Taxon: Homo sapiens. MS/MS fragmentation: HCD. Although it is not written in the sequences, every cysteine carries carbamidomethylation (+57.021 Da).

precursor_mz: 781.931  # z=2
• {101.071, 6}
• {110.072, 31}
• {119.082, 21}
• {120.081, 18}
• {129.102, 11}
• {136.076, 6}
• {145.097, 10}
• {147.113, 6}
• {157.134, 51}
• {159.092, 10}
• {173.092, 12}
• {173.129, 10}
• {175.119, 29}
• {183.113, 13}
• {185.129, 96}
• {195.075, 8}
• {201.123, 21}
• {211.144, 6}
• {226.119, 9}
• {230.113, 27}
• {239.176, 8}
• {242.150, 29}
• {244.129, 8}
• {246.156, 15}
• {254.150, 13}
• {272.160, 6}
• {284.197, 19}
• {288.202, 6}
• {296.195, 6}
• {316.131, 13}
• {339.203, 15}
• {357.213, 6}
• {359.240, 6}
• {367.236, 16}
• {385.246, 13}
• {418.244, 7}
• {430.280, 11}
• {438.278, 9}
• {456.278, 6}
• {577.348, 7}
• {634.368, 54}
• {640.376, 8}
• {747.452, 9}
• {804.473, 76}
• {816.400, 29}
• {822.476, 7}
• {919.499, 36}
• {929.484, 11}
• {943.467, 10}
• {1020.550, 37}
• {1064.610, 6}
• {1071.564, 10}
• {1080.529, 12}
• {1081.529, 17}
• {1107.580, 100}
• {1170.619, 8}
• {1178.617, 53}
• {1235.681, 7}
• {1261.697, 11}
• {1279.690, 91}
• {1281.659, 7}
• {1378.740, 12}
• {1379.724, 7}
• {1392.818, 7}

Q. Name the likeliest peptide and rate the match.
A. ALVTASTDGIGFAIAR
Conf.: 99%
Also possible: none

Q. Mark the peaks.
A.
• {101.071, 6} [none]
• {110.072, 31} [none]
• {119.082, 21} [none]
• {120.081, 18} [imm F]
• {129.102, 11} [none]
• {136.076, 6} [none]
• {145.097, 10} [internal TA-CO]
• {147.113, 6} [none]
• {157.134, 51} [a2]
• {159.092, 10} [none]
• {173.092, 12} [internal TA]
• {173.129, 10} [internal VT-CO]
• {175.119, 29} [y1]
• {183.113, 13} [internal VT-H2O]
• {185.129, 96} [b2]
• {195.075, 8} [none]
• {201.123, 21} [internal VT]
• {211.144, 6} [none]
• {226.119, 9} [none]
• {230.113, 27} [none]
• {239.176, 8} [none]
• {242.150, 29} [none]
• {244.129, 8} [none]
• {246.156, 15} [y2]
• {254.150, 13} [internal VTA-H2O]
• {272.160, 6} [internal VTA]
• {284.197, 19} [b3]
• {288.202, 6} [none]
• {296.195, 6} [none]
• {316.131, 13} [none]
• {339.203, 15} [none]
• {357.213, 6} [none]
• {359.240, 6} [y3]
• {367.236, 16} [b4-H2O]
• {385.246, 13} [b4]
• {418.244, 7} [none]
• {430.280, 11} [y4]
• {438.278, 9} [none]
• {456.278, 6} [b5]
• {577.348, 7} [y5]
• {634.368, 54} [y6]
• {640.376, 8} [none]
• {747.452, 9} [y7]
• {804.473, 76} [y8]
• {816.400, 29} [none]
• {822.476, 7} [none]
• {919.499, 36} [y9]
• {929.484, 11} [none]
• {943.467, 10} [none]
• {1020.550, 37} [y10]
• {1064.610, 6} [none]
• {1071.564, 10} [none]
• {1080.529, 12} [none]
• {1081.529, 17} [none]
• {1107.580, 100} [y11]
• {1170.619, 8} [none]
• {1178.617, 53} [y12]
• {1235.681, 7} [none]
• {1261.697, 11} [none]
• {1279.690, 91} [none]
• {1281.659, 7} [none]
• {1378.740, 12} [y14]
• {1379.724, 7} [none]
• {1392.818, 7} [none]